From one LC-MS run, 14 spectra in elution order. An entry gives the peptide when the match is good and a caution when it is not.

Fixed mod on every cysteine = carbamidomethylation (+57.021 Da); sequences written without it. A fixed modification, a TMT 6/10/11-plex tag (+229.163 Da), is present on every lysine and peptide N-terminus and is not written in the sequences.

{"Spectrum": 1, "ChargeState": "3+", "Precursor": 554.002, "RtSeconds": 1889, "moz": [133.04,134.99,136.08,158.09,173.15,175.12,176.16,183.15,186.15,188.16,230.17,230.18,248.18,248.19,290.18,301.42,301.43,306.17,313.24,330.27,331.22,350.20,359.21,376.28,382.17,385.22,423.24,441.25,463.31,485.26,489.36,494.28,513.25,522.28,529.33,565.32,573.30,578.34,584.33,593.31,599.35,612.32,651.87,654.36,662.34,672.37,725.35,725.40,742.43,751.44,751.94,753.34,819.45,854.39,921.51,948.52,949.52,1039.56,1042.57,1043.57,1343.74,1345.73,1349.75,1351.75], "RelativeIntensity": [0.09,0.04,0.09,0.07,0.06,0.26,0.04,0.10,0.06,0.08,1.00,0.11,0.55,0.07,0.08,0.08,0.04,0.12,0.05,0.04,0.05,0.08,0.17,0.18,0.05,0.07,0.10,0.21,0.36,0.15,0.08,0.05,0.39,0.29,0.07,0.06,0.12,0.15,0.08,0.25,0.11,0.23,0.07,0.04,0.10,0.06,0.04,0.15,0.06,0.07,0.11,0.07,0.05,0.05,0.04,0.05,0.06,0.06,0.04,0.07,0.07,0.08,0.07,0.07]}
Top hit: D(-18.01)GEVIKDSK
Probability: 75%
Could also be: DGE(-18.01)VIKDSK [10%]
Source protein: Glial fibrillary acidic protein (Gfap, P03995)
Protein's organism: Mus musculus
Measured neutral mass: 1658.984 Da
Marked peaks for the leading candidate: 230.17 -> whole tag, 376.28 -> y1, 463.31 -> y2, 485.26 -> a3, 513.25 -> b3, 578.34 -> y3, 584.33 -> a4, 599.35 -> b7^2, 612.32 -> b4, 725.40 -> b5

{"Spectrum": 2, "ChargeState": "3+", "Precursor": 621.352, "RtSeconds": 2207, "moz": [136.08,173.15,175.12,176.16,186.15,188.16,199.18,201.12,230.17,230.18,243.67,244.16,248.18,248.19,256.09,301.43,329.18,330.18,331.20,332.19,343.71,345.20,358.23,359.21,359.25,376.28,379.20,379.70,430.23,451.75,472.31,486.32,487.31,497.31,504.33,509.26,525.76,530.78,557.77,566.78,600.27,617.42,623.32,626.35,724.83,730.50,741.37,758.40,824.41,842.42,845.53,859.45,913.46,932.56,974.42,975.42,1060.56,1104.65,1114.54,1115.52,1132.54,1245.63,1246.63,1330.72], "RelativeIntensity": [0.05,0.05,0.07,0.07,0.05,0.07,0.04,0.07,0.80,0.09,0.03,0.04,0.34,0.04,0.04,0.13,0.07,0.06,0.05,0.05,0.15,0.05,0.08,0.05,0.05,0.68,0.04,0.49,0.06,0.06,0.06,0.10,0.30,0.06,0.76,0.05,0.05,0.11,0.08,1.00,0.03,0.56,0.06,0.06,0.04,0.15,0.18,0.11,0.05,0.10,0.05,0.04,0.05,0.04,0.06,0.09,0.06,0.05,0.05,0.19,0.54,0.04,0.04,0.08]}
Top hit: QREN(+0.98)TASDILQK
Probability: 85%
Could also be: Q(+0.98)RENTASDILQK [15%]
Modified residues: deamidation on N4
Backbone bonds with an ion: 9 of 11
Source protein: DnaJ homolog subfamily C member 11 (Dnajc11, Q5U458)
Protein's organism: Mus musculus
Measured neutral mass: 1861.034 Da
Marked peaks for the leading candidate: 230.17 -> whole tag, 244.16 -> y2-NH3^2, 358.23 -> b1, 359.25 -> y1-NH3, 376.28 -> y1, 379.70 -> b4^2, 430.23 -> b5^2, 486.32 -> y2-H2O, 487.31 -> y2-NH3, 497.31 -> b2-NH3, 504.33 -> y2, 509.26 -> b7^2, 557.77 -> b8-H2O^2, 566.78 -> b8^2, 617.42 -> y3, 623.32 -> b9^2, 626.35 -> b3-NH3, 730.50 -> y4, 741.37 -> b4-NH3, 758.40 -> b4, 842.42 -> b5-NH3, 845.53 -> y5, 859.45 -> b5, 913.46 -> b6-NH3, 932.56 -> y6, 1104.65 -> y8, 1114.54 -> b8-H2O, 1115.52 -> b8-NH3, 1132.54 -> b8, 1245.63 -> b9, 1246.63 -> b9+i

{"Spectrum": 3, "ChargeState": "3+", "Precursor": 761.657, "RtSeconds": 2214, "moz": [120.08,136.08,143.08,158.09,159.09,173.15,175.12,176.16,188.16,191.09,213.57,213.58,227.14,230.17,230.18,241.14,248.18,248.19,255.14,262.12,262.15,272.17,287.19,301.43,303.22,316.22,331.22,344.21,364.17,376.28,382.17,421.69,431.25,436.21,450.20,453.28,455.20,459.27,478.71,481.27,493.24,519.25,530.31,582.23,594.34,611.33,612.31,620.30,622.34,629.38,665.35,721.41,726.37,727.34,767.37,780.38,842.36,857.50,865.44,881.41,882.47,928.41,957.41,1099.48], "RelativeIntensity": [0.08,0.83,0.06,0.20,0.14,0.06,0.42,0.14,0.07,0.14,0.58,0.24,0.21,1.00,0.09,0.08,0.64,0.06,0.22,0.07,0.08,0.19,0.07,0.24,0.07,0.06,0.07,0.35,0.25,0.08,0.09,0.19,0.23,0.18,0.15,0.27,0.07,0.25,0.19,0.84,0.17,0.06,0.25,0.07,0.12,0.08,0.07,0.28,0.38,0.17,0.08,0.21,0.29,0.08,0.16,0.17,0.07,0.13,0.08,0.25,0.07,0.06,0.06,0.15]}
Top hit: GGHMDDGGYSM(+15.99)NFTMSSSR as its M+1 isotope
Probability: 70%
Could also be: GGHMDDGGYSMNFTM(+15.99)SSSR as its M+1 isotope [25%]
Source protein: RNA-binding motif protein, X chromosome (Rbmx, Q9WV02)
Protein's organism: Mus musculus
Measured neutral mass: 2281.949 Da (M+1 peak)
Marked peaks for the leading candidate: 120.08 -> F immonium, 136.08 -> Y immonium, 158.09 -> y1-NH3, 175.12 -> y1, 230.17 -> whole tag, 241.14 -> b3^2, 262.15 -> y2, 287.19 -> b1, 316.22 -> a2, 344.21 -> b2, 364.17 -> b5^2, 421.69 -> b6^2, 436.21 -> y4, 450.20 -> b7^2, 453.28 -> a3, 478.71 -> b8^2, 481.27 -> b3, 612.31 -> b4, 727.34 -> b5, 842.36 -> b6, 1099.48 -> y10-CH4SO

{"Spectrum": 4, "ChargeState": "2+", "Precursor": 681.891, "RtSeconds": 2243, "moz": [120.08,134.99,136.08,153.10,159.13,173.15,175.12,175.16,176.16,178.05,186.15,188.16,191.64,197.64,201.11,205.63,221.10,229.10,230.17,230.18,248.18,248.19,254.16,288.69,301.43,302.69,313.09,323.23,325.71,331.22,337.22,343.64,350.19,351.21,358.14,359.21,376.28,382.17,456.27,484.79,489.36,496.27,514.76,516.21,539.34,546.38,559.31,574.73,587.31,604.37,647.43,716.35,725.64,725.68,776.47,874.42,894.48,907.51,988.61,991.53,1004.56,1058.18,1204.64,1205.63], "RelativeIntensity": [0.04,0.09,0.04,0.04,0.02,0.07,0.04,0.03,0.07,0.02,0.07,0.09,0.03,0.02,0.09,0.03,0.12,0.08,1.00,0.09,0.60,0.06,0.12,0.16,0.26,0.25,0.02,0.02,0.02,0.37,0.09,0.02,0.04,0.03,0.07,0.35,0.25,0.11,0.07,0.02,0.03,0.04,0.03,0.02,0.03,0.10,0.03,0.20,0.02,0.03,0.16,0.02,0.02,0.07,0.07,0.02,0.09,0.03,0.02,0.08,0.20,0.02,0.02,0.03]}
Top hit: EPMQ(+0.98)TGIK
Probability: 95%
Could also be: none in contention
Modified residues: deamidation on Q4
Backbone bonds with an ion: 7 of 7
Measured neutral mass: 1361.767 Da
Marked peaks: 230.17 -> whole tag, 331.22 -> a1, 358.14 -> int. PMQ(+0.98), 359.21 -> b1, 376.28 -> y1, 456.27 -> b2, 489.36 -> y2, 516.21 -> int. PMQ(+0.98)TG, 546.38 -> y3, 559.31 -> a3, 587.31 -> b3, 647.43 -> y4, 716.35 -> b4, 776.47 -> y5, 874.42 -> b6, 907.51 -> y6, 1004.56 -> y7

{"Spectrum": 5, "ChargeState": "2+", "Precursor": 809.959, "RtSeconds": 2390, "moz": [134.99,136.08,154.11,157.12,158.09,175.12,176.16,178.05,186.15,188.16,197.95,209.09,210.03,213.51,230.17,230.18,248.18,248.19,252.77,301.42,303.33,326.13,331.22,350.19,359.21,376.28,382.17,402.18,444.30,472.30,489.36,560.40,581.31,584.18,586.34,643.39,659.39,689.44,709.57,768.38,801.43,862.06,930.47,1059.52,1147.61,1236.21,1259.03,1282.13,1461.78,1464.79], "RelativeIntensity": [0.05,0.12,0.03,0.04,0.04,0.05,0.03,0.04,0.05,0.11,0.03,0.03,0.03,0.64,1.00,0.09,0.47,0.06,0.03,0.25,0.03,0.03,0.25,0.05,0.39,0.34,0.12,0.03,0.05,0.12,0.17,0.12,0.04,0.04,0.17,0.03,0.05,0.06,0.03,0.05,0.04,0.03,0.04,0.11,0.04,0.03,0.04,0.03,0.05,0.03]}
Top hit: EINTNQ(+0.98)EALK
Probability: 98%
Could also be: none in contention
Modified residues: deamidation on Q6
Backbone bonds with an ion: 8 of 9
Source protein: V-type proton ATPase 116 kDa subunit a 1 (Atp6v0a1, Q9Z1G4)
Protein's organism: Mus musculus
Measured neutral mass: 1617.903 Da
Marked peaks: 230.17 -> whole tag, 331.22 -> a1, 359.21 -> b1, 376.28 -> y1, 444.30 -> a2, 472.30 -> b2, 489.36 -> y2, 560.40 -> y3, 586.34 -> b3, 689.44 -> y4, 801.43 -> b5, 930.47 -> b6, 1059.52 -> b7, 1147.61 -> y8

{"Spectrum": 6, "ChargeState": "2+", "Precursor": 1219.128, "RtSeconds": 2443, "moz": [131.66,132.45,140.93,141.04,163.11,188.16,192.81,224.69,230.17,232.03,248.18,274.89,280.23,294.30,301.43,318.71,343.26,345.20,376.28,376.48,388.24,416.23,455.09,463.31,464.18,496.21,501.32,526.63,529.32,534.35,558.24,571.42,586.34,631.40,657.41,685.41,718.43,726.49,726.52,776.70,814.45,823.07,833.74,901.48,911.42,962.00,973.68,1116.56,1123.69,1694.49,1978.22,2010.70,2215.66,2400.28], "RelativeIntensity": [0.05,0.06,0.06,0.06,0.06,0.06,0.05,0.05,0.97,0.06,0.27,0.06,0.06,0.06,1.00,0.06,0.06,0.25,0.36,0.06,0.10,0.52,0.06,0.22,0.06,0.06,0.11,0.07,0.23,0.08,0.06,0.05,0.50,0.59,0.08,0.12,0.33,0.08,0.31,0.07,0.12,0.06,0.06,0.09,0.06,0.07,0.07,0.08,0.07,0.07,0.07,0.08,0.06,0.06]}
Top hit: DALGVESNTVSCQQSPASK as its M+1 isotope
Probability: 95%
Could also be: none in contention
Modified residues: only the fixed ones
Backbone bonds with an ion: 13 of 18
Source protein: Serine/threonine-protein kinase WNK3 (Wnk3, Q80XP9)
Protein's organism: Mus musculus
Measured neutral mass: 2436.241 Da (M+1 peak)
Marked peaks: 230.17 -> whole tag, 345.20 -> b1, 376.28 -> y1, 388.24 -> a2, 416.23 -> b2, 463.31 -> y2, 501.32 -> a3, 529.32 -> b3, 534.35 -> y3, 586.34 -> b4, 631.40 -> y4, 657.41 -> a5, 685.41 -> b5, 718.43 -> y5, 814.45 -> b6, 901.48 -> b7, 1116.56 -> b9

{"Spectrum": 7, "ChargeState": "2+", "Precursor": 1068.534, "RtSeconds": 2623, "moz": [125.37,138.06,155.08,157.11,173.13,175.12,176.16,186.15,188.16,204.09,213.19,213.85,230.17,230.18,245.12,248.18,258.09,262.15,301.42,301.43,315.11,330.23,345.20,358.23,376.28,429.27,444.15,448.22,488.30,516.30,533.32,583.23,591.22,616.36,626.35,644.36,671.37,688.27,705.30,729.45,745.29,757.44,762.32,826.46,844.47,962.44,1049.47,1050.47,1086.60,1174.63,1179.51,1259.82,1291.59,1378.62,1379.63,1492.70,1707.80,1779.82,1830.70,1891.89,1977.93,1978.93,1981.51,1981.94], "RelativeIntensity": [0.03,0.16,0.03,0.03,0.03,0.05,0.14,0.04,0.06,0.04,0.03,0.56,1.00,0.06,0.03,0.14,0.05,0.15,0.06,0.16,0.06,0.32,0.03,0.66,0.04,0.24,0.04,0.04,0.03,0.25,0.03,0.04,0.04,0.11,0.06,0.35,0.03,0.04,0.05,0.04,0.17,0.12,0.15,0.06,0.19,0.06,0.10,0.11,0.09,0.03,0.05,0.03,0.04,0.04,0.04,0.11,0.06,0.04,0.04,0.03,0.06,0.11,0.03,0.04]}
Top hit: QASQLSLESTVGPCGERS as its M+1 isotope
Probability: 99%
Could also be: none in contention
Modified residues: only the fixed ones
Backbone bonds with an ion: 12 of 17
Source protein: Regulating synaptic membrane exocytosis protein 4 (Rims4, P60191)
Protein's organism: Mus musculus
Measured neutral mass: 2135.053 Da (M+1 peak)
Marked peaks: 155.08 -> int. GP, 230.17 -> whole tag, 245.12 -> y2-NH3, 258.09 -> int. PC, 262.15 -> y2, 315.11 -> int. GPC, 330.23 -> a1, 358.23 -> b1, 429.27 -> b2, 444.15 -> int. PCGE, 448.22 -> y4, 488.30 -> a3, 516.30 -> b3, 591.22 -> y5-NH3, 616.36 -> a4, 626.35 -> b4-H2O, 644.36 -> b4, 688.27 -> y6-NH3, 705.30 -> y6, 729.45 -> a5, 745.29 -> y7-NH3, 757.44 -> b5, 762.32 -> y7, 826.46 -> b6-H2O, 844.47 -> b6, 962.44 -> y9, 1049.47 -> y10, 1050.47 -> y10+i, 1086.60 -> b8, 1291.59 -> y12, 1378.62 -> y13, 1379.63 -> y13+i

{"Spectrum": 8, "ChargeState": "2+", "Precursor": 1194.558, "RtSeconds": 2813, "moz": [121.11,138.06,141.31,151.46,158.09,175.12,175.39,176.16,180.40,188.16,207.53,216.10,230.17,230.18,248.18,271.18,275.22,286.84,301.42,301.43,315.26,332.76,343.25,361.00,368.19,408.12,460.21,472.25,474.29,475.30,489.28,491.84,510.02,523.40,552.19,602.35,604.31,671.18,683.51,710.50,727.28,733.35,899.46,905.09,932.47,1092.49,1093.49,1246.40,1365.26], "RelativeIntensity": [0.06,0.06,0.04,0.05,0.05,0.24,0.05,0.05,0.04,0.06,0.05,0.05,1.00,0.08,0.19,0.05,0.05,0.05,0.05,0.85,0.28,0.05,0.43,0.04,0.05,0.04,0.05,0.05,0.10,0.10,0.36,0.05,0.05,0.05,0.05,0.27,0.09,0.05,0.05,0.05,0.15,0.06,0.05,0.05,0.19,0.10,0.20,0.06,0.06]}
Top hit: IMQSQDFTDGSNTEDSNLR as its M+1 isotope
Probability: 98%
Could also be: none in contention
Modified residues: only the fixed ones
Backbone bonds with an ion: 9 of 18
Source protein: Early estrogen-induced gene 1 protein (Eeig1, Q78T81)
Protein's organism: Mus musculus
Measured neutral mass: 2387.101 Da (M+1 peak)
Marked peaks: 158.09 -> y1-NH3, 175.12 -> y1, 230.17 -> whole tag, 271.18 -> y2-NH3, 315.26 -> a1, 343.25 -> b1, 472.25 -> y4-NH3, 474.29 -> b2, 489.28 -> y4, 602.35 -> b3, 604.31 -> y5, 733.35 -> y6, 932.47 -> b6, 1092.49 -> y10, 1093.49 -> y10+i

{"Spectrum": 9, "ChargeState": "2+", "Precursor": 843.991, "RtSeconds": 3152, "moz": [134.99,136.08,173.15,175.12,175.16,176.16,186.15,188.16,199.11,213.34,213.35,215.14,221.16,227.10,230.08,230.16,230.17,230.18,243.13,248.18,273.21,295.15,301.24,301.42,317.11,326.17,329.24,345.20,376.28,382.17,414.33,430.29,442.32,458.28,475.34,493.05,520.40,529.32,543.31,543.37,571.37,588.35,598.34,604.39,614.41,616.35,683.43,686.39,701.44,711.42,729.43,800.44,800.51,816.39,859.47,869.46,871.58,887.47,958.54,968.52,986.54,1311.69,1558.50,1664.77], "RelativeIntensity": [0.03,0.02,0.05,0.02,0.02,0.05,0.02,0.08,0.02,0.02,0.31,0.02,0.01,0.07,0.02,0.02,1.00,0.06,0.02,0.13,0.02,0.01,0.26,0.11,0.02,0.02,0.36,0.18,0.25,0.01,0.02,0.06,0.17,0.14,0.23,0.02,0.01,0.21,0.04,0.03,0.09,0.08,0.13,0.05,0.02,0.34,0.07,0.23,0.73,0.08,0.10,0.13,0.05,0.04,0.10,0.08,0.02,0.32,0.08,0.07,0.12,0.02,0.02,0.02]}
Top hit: VLEDNSVPQ(+0.98)VK
Probability: 99%
Could also be: none in contention
Modified residues: deamidation on Q9
Backbone bonds with an ion: 10 of 10
Source protein: Pyruvate dehydrogenase E1 component subunit beta, mitochondrial (Pdhb, Q9D051)
Protein's organism: Mus musculus
Measured neutral mass: 1685.967 Da
Marked peaks: 199.11 -> int. PQ(+0.98)-CO, 215.14 -> int. LE-CO, 227.10 -> int. PQ(+0.98), 230.08 -> int. DN, 230.17 -> whole tag, 243.13 -> int. LE, 301.24 -> a1, 317.11 -> int. DNS, 326.17 -> int. VPQ(+0.98), 329.24 -> b1, 376.28 -> y1, 414.33 -> a2, 442.32 -> b2, 475.34 -> y2, 543.37 -> a3, 571.37 -> b3, 604.39 -> y3, 683.43 -> y4-H2O, 686.39 -> b4, 701.44 -> y4, 800.44 -> b5, 800.51 -> y5, 859.47 -> a6, 869.46 -> b6-H2O, 887.47 -> b6, 958.54 -> a7, 968.52 -> b7-H2O, 986.54 -> b7, 1311.69 -> b10

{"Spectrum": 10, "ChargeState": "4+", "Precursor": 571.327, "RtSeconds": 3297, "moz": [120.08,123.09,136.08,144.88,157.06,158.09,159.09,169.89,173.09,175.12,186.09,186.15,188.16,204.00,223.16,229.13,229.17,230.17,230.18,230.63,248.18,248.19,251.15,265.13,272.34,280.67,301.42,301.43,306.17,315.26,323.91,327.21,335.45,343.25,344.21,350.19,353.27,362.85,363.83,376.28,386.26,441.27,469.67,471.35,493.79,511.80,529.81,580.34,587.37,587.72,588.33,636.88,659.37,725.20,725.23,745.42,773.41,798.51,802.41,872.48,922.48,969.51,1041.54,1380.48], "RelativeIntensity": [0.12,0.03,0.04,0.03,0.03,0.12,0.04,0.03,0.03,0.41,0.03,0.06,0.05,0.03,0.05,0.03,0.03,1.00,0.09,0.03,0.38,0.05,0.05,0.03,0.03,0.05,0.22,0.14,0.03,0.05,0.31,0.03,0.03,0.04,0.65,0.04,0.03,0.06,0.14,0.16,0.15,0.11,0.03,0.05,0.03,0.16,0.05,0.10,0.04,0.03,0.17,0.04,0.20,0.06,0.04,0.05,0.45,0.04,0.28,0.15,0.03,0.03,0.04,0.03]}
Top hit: NPFANVHLKPTVTNDR as its M+1 isotope
Probability: 99%
Could also be: none in contention
Modified residues: only the fixed ones
Backbone bonds with an ion: 10 of 15
Source protein: BAR/IMD domain-containing adapter protein 2 (Baiap2, Q8BKX1)
Protein's organism: Mus musculus
Measured neutral mass: 2281.279 Da (M+1 peak)
Marked peaks: 120.08 -> F immonium, 158.09 -> y1-NH3, 175.12 -> y1, 230.17 -> whole tag, 344.21 -> b1, 441.27 -> b2, 580.34 -> y8^2, 588.33 -> b3, 636.88 -> y9^2, 659.37 -> b4, 745.42 -> a5, 773.41 -> b5, 802.41 -> y7, 872.48 -> b6

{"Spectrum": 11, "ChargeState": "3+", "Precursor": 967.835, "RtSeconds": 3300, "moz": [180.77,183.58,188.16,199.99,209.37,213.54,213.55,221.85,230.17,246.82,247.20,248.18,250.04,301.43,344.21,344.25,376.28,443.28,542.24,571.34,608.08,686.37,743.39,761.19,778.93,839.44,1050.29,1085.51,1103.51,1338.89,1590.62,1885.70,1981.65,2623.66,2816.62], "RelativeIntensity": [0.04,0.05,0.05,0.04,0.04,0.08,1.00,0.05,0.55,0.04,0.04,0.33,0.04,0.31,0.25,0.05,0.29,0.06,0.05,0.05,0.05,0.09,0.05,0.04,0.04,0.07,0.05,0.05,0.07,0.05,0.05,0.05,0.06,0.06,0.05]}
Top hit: NVQDGASDSEIPKFDGAGYDK as its M+1 isotope
Probability: 90%
Could also be: none in contention
Modified residues: only the fixed ones
Backbone bonds with an ion: 8 of 20
Source protein: Katanin p60 ATPase-containing subunit A-like 1 (Katnal1, Q8K0T4)
Protein's organism: Mus musculus
Measured neutral mass: 2900.483 Da (M+1 peak)
Marked peaks: 230.17 -> whole tag, 344.21 -> b1, 376.28 -> y1, 443.28 -> b2, 571.34 -> b3, 686.37 -> b4, 743.39 -> b5, 839.44 -> y6, 1085.51 -> b9-H2O, 1103.51 -> b9

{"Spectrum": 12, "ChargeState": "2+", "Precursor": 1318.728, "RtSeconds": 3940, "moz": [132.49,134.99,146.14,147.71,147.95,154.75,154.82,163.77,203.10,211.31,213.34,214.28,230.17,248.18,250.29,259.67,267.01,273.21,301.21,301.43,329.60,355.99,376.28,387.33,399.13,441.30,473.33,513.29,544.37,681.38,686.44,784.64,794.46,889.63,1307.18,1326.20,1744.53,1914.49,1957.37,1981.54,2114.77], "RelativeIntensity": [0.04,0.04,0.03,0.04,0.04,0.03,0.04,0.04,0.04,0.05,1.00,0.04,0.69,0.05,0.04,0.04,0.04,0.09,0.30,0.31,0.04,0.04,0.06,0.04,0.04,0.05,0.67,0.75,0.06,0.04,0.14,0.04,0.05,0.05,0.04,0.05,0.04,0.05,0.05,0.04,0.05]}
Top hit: APDPAITESDSPGVGVAGVAAAPK as its M+1 isotope
Probability: 90%
Could also be: none in contention
Modified residues: only the fixed ones
Backbone bonds with an ion: 8 of 23
Source protein: Tyrosine-protein kinase ABL2 (Abl2, Q4JIM5)
Protein's organism: Mus musculus
Measured neutral mass: 2635.441 Da (M+1 peak)
Marked peaks: 230.17 -> whole tag, 273.21 -> a1, 301.21 -> b1, 376.28 -> y1, 473.33 -> y2, 513.29 -> b3, 544.37 -> y3, 681.38 -> b5, 686.44 -> y5, 794.46 -> b6

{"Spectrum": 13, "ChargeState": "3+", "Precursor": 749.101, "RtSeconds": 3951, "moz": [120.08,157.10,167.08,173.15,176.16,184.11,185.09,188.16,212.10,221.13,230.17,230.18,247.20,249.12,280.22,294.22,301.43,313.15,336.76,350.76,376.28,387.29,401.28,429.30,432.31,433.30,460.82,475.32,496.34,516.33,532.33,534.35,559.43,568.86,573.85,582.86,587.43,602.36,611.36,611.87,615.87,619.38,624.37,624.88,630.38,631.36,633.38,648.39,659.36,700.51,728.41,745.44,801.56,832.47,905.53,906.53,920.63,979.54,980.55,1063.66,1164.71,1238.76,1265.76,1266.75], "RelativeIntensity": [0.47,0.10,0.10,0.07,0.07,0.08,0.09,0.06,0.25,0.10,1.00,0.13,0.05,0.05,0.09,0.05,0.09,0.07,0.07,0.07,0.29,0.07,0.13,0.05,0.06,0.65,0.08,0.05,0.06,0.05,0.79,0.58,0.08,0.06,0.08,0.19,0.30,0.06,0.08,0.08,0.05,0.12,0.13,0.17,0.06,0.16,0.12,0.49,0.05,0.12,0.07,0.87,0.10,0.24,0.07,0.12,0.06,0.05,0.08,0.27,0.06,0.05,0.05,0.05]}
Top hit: unassigned
Measured neutral mass: 2244.281 Da

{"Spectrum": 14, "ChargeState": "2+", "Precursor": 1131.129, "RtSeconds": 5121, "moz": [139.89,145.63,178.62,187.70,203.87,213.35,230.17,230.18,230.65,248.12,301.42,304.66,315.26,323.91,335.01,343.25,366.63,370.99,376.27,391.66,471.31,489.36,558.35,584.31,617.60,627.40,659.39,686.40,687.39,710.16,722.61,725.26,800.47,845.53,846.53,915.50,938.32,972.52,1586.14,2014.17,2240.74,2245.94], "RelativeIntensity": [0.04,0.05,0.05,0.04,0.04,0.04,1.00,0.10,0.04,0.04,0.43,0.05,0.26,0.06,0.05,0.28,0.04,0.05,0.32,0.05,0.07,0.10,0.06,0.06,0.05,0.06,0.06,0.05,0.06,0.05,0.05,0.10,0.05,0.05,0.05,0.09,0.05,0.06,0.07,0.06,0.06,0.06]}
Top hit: IQSELDGLQSDNEILK as its M+1 isotope
Probability: 99%
Could also be: none in contention
Modified residues: only the fixed ones
Backbone bonds with an ion: 10 of 15
Source protein: Centrosomal protein of 83 kDa (Cep83, Q9D5R3)
Protein's organism: Mus musculus
Measured neutral mass: 2260.243 Da (M+1 peak)
Marked peaks: 230.17 -> whole tag, 315.26 -> a1, 343.25 -> b1, 376.27 -> y1, 471.31 -> b2, 489.36 -> y2, 558.35 -> b3, 659.39 -> a4, 687.39 -> b4, 800.47 -> b5, 845.53 -> y5, 846.53 -> y5+i, 915.50 -> b6, 972.52 -> b7

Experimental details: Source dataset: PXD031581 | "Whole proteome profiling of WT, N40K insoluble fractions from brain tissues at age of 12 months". Material from Mus musculus was analysed. Experimental condition: run type: fraction series; material: hippocampus; time: 12 months of age; extract: RIPA-insoluble fraction (8 M urea, 2% SDS); tmt mix: wild type and N40K transgenic; fraction: 34. Peptides were produced with trypsin as the protease. These are HCD spectra acquired on Q Exactive HF.